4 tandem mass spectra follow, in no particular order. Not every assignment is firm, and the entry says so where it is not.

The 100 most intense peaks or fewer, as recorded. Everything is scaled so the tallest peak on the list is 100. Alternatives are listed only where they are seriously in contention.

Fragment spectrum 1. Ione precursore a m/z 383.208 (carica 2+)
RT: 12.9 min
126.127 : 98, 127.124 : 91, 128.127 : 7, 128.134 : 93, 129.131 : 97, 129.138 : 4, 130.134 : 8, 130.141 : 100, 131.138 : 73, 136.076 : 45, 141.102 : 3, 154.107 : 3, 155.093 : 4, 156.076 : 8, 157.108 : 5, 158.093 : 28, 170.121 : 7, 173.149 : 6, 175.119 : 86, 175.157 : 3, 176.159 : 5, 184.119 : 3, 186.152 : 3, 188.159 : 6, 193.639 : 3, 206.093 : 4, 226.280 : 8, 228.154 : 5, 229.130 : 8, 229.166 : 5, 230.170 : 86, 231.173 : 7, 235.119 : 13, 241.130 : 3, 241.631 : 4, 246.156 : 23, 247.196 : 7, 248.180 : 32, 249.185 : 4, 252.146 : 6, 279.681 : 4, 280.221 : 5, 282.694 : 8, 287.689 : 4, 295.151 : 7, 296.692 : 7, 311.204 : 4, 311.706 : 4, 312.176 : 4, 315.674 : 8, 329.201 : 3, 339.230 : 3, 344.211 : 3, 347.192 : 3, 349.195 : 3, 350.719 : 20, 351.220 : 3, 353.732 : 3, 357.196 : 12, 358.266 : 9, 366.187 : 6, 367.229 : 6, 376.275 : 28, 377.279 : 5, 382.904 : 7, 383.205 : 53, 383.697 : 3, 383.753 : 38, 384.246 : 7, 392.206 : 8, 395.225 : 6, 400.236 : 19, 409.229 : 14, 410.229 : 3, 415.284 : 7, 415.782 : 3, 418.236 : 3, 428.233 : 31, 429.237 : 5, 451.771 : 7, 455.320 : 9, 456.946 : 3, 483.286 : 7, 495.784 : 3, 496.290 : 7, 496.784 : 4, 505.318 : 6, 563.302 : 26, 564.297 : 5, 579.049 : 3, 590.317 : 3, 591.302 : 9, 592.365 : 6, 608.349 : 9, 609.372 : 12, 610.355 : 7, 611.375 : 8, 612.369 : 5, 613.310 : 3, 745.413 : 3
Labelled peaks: no assignments
Sequences that fit: no reliable match

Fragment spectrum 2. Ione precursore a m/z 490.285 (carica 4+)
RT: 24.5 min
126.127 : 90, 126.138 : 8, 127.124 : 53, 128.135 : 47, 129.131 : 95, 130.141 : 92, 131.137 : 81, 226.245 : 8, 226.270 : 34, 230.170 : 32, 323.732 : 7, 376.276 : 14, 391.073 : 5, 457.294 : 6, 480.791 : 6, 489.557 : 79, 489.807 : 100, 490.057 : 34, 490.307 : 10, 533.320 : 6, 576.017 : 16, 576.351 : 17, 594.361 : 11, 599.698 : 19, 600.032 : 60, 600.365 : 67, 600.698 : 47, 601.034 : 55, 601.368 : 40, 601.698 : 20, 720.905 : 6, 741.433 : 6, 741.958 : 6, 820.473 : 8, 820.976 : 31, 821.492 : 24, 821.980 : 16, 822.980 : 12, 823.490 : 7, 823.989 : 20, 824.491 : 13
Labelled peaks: no assignments
Sequences that fit: no reliable match

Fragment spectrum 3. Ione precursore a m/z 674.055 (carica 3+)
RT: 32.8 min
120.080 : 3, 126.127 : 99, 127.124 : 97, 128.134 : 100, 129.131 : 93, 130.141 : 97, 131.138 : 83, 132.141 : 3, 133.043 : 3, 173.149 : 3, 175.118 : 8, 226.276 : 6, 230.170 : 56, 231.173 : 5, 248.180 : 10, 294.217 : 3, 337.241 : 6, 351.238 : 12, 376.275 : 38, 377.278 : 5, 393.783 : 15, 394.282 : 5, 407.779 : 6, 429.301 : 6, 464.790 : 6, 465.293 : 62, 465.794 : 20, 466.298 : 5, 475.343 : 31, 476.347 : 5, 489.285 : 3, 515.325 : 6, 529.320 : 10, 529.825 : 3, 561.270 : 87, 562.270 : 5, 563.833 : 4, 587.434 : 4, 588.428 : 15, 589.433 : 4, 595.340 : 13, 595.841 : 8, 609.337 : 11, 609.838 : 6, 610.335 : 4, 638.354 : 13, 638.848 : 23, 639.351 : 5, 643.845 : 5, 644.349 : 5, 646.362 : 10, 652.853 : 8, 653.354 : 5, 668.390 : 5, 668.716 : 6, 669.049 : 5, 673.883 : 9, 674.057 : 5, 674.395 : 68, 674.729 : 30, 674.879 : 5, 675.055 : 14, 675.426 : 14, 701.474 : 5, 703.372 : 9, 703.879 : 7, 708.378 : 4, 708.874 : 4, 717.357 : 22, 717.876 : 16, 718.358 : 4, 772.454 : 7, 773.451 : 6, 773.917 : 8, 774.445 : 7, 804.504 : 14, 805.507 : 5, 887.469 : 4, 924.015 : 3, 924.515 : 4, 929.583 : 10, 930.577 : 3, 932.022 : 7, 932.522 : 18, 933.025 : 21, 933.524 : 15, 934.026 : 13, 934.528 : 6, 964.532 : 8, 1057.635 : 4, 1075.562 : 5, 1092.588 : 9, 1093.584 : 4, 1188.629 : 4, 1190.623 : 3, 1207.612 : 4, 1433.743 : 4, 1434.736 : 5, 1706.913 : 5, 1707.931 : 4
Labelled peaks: no assignments
Sequences that fit: unknown

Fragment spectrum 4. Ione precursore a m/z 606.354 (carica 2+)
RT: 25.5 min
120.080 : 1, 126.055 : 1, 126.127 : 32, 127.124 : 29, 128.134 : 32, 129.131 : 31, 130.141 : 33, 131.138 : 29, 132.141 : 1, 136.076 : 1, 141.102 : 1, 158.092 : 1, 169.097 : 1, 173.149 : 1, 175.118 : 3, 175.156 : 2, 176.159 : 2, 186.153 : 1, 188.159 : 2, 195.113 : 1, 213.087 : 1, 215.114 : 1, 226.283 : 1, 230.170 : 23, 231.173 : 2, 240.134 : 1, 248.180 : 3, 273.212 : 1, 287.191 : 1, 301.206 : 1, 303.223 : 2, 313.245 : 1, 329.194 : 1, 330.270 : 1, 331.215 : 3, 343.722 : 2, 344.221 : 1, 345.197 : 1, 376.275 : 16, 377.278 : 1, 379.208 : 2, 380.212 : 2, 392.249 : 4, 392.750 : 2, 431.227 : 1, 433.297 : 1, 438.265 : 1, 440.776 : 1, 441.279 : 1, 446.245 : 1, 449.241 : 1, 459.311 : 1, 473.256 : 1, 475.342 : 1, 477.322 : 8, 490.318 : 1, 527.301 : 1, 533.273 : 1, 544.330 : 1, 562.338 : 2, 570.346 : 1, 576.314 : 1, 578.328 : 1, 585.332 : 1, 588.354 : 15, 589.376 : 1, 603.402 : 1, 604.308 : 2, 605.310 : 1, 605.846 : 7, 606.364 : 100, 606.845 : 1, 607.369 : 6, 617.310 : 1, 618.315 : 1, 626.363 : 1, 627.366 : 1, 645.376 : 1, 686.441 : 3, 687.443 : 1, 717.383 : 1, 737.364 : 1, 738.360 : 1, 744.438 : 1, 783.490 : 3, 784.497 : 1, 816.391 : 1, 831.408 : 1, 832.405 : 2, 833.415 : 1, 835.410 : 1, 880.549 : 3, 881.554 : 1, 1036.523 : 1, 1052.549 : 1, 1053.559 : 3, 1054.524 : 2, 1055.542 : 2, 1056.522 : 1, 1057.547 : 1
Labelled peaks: no assignments
Sequences that fit: no reliable match

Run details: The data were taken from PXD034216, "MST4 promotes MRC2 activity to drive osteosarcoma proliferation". Taxonomy: Homo sapiens. Conditions of this sample: strain: SaOS-2; material: osteosarcoma cells; tmt mix: MST4 overexpression and empty vector control, three replicates each. Protein digestion was performed with trypsin. How were the spectra acquired? On Orbitrap Fusion, using HCD.